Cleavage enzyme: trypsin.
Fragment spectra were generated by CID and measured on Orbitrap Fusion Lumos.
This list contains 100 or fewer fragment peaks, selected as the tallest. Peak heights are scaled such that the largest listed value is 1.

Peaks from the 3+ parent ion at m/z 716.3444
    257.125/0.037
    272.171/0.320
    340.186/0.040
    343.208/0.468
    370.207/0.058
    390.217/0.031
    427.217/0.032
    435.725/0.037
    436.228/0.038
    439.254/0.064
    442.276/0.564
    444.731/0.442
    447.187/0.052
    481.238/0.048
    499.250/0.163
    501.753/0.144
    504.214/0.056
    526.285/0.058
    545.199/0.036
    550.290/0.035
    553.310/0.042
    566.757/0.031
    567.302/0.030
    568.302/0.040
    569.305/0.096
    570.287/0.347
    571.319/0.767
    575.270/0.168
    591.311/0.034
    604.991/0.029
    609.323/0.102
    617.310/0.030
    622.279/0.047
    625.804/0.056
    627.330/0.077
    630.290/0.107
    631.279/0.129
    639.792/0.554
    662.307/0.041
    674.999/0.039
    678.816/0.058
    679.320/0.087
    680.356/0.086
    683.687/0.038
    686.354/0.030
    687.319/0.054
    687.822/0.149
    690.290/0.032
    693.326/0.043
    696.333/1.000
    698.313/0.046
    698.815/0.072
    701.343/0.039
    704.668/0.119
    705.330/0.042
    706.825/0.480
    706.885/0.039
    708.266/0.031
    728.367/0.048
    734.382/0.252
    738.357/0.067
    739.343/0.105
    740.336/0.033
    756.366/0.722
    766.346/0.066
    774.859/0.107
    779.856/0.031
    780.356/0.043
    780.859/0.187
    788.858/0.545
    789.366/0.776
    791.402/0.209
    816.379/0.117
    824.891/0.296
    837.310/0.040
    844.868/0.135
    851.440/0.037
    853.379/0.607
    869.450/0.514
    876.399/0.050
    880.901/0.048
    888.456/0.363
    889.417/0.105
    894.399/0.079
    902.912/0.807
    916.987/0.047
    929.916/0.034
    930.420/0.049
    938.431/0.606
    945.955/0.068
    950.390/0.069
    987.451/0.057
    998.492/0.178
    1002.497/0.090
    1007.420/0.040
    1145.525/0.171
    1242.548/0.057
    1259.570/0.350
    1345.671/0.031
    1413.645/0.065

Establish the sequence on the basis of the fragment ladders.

The precursor m/z of 716.3444 at charge 3+ translates to a neutral mass of 2146.011 Da.

y ladder (C-terminus first), start = water + proton (19.018):
y2 272.171: +253.153 = a gap (could be P + R, in either order)
y3 343.208: +71.037 = A
y4 442.276: +99.068 = V
y5 571.319: +129.043 = E
y6 734.382: +163.063 = Y
y7 791.402: +57.020 = G
y8 888.456: +97.054 = P
y9 1002.497: +114.041 = N
From the end of the y ladder to the whole peptide (MH+): 1144.52 = residues left unassigned

Stepping through the b ions from the N-terminus, beginning from a proton (1.007):
b ion 257.125: +256.118 = tentatively Q + Q
b ion 370.207: +113.082 = L/I
b ion 499.250: +129.043 = E
b ion 570.287: +71.037 = A
b ion 756.366: +186.079 = W
b ion 869.450: +113.084 = L/I
b ion 998.492: +129.042 = E
b ion 1145.525: +147.033 = M(+15.99)
b ion 1259.570: +114.045 = N
b ion 1413.645: +154.075 = a gap (could be G + P, in either order)

From these steps alone: [256.118]LEAWLEM(+15.99)NPGYEVA[253.153]. Mass does not tell L from I, so L stands for either.

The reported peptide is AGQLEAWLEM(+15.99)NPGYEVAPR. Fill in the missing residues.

Gap 256.118 -> AGQ (256.117)
Gap 253.153 -> PR (253.154)
The peptide's calculated mass is 2146.015 Da.

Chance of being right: 99%
Annotation:
| m/z | ion |
|---|---|
| 257.125 | b3 |
| 272.171 | y2 |
| 343.208 | y3 |
| 370.207 | b4 |
| 435.725 | y8-H2O^2 |
| 436.228 | y8-H2O^2 iso1 |
| 442.276 | y4 |
| 444.731 | y8^2 |
| 447.187 | int(PGYE) |
| 481.238 | b5-H2O |
| 499.250 | b5 |
| 501.753 | y9^2 |
| 504.214 | int(LEM(+15.99)N) |
| 553.310 | y5-H2O |
| 566.757 | y10-NH3^2 |
| 570.287 | b6 |
| 571.319 | y5 |
| 575.270 | y10^2 |
| 631.279 | y11-NH3^2 |
| 639.792 | y11^2 |
| 687.822 | y12-NH3^2 |
| 696.333 | y12^2 |
| 728.367 | a7 |
| 734.382 | y6 |
| 738.357 | b7-H2O |
| 739.343 | b7-NH3 |
| 756.366 | b7 |
| 780.859 | y13-NH3^2 |
| 789.366 | y13^2 |
| 791.402 | y7 |
| 816.379 | y14-NH3^2 |
| 824.891 | y14^2 |
| 851.440 | b8-H2O |
| 869.450 | b8 |
| 880.901 | y15-NH3^2 |
| 888.456 | y8 |
| 889.417 | y15^2 |
| 945.955 | y16^2 |
| 998.492 | b9 |
| 1002.497 | y9 |
| 1145.525 | b10 |
| 1242.548 | b11-NH3 |
| 1259.570 | b11 |
| 1413.645 | b13 |